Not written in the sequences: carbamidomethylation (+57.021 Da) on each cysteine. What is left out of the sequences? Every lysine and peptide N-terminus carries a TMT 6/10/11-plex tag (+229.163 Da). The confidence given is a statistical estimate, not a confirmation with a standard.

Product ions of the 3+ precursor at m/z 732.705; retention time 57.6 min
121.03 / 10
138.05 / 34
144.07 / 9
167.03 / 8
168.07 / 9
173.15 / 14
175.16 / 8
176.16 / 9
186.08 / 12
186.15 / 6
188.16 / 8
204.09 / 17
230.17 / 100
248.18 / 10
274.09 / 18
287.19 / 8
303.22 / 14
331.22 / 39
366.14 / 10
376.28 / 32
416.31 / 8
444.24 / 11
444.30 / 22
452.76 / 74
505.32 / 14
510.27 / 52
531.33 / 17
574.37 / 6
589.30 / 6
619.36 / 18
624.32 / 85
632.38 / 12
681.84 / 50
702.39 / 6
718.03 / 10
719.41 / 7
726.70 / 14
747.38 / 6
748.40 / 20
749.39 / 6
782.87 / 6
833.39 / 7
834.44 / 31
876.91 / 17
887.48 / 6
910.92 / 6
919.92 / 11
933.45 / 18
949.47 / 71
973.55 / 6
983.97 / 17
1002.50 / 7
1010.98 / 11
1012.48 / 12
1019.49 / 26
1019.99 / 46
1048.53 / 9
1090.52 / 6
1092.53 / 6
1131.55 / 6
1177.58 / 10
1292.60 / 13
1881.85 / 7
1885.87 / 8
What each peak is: y1 +K (376.28), y2 +E (505.32), y3 +N (619.36), y4 +E (748.40), y5(2+) +R (452.76), y6(2+) +D (510.27), y8(2+) +VE (624.32), y9(2+) +D (681.84), y11(2+) +SD (782.87), y12(2+) +T (833.39), y13(2+) +S (876.91), y14(2+) +L (933.45), b1 +T (331.22), b2 +L (444.30), b3 +S (531.33), b4 +T (632.38), b5 +S (719.41), b6 +D (834.44), b7 +D (949.47), b8 +V (1048.53), b9 +E (1177.58), b10 +D (1292.60), b14(2+) (910.92), y5-NH3 (887.48), y5-NH3(2+) (444.24), y6-NH3 (1002.50), y7-NH3 (1131.55), a1 (303.22), a2 (416.31), precursor-H2O(3+) (726.70), cleaved tag (230.17)
Interpretation: TLSTSDDVEDRENEK
Certainty: high
Other contenders: -
Intensity explained: 67%
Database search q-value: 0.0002
From protein: Exocyst complex component 4 (Exoc4, O35382)
Residues: 30-44
Taxon: Mus musculus
Measured neutral mass: 2195.093 Da

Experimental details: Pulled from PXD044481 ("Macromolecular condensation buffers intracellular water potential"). The sample derives from Mus musculus. The proteins had been digested by trypsin. The mass spectrometer used was Q Exactive, with HCD as the fragmentation method.